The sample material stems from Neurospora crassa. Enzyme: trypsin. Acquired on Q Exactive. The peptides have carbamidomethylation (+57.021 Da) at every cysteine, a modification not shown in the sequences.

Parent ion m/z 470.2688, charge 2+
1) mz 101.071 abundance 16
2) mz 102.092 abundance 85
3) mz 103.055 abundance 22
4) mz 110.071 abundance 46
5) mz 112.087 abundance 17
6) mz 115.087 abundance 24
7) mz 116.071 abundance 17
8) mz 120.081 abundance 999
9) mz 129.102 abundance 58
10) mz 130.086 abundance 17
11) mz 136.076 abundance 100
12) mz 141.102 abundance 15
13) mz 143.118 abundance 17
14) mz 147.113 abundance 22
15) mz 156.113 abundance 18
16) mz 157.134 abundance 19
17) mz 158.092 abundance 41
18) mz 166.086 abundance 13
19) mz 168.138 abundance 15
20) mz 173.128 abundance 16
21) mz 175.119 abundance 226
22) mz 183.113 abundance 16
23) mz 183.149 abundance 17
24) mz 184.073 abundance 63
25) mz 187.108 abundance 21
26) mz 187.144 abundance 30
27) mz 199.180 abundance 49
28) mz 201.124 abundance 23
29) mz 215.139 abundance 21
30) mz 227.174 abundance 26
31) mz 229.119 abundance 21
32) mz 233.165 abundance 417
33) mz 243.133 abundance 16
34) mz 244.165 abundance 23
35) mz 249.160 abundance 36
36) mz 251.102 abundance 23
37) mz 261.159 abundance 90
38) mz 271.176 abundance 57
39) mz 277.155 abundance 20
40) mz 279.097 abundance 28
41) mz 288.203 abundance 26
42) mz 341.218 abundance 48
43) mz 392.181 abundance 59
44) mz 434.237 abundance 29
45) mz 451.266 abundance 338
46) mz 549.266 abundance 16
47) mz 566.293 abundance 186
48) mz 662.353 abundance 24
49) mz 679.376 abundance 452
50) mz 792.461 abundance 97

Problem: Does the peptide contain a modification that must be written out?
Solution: Nope.

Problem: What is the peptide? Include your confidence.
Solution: FLLDYLR
Confidence in the match: 0.99

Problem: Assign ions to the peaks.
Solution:
m/z 112.087: immonium R-NH3
m/z 120.081: immonium F
m/z 136.076: immonium Y
m/z 158.092: y1-NH3
m/z 175.119: y1
m/z 199.180: LL-CO internal
m/z 201.124: LD-CO internal
m/z 227.174: LL internal
m/z 229.119: LD internal
m/z 233.165: a2
m/z 249.160: YL-CO internal
m/z 251.102: DY-CO internal
m/z 261.159: b2
m/z 271.176: y2-NH3
m/z 277.155: YL internal
m/z 279.097: DY internal
m/z 288.203: y2
m/z 392.181: LDY internal
m/z 434.237: y3-NH3
m/z 451.266: y3
m/z 549.266: y4-NH3
m/z 566.293: y4
m/z 662.353: y5-NH3
m/z 679.376: y5
m/z 792.461: y6

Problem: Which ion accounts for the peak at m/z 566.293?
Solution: The peak at m/z 566.293 is y4: the last 4 residues (DYLR), charge 1+.

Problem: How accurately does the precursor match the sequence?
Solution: By calculation the m/z is 470.2686, which means an error of +0.5 ppm.

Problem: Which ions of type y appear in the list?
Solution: y1, y2, y3, y4, y5 and y6.